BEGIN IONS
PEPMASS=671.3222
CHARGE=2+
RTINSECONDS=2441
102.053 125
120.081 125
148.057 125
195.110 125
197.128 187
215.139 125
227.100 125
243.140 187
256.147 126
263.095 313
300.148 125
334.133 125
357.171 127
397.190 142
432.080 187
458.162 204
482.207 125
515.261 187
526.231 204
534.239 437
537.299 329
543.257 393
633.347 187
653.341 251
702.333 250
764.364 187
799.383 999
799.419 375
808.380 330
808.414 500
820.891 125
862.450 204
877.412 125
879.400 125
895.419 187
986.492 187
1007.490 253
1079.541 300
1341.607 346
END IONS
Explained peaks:
| m/z | ion |
|---|---|
| 534.24 | y5 |
| 702.33 | y7 |
| 799.38 | y8 |
| 357.17 | b3 |
| 543.26 | b4 |
| 808.41 | b7 |
| 895.42 | b8 |
| 1079.54 | b10 |
| 526.23 | b4-NH3 |
| 877.41 | b8-H2O |
| 215.14 | a2 |
| 515.26 | a4 |
| 537.30 | internal PPASIA |
Peptide matches:
- LENWPPASIADE - 99%
Elemental formula: C60H88N14O21
Calculated mass: 1340.6248 Da
Precursor mass error: +3.7 ppm
Cleavages seen: 6 of 11
Organism: Escherichia coli
Measured neutral mass: 1340.630 Da
Stretches of unproven order: L1-N3, P6-A7, I9-A10, D11-E12

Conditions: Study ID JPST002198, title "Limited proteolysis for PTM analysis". A mycobacterial DNA-binding protein with a long lysine-rich intrinsically disordered region was analysed for post-translational modifications by limited trypsin proteolysis. The native mycobacterial protein was compared with a recombinant version expressed in E. coli, which lacked the lysine methylation. Protein cleavage by trypsin. Tandem mass spectra were obtained on TripleTOF 5600.